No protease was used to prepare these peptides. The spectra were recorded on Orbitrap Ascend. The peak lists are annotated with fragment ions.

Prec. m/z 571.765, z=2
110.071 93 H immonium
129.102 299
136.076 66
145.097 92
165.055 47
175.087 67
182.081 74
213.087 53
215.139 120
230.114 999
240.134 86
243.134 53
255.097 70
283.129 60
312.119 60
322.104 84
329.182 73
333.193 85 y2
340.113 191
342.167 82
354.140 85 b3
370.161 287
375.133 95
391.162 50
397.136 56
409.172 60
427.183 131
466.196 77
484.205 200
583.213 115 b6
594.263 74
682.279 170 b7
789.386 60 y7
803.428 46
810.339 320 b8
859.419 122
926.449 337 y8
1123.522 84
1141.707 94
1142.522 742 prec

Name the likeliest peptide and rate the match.
* SEHGGDVQKW: 99%

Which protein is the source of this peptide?
Interleukin-2 receptor subunit beta (IL2RB, P14784), residues 294 to 303.

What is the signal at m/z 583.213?
The peak at m/z 583.213 is b6: the first 6 residues (SEHGGD), charge 1+.

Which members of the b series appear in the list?
b3, b6, b7 and b8.

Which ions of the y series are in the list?
y2, y7 and y8.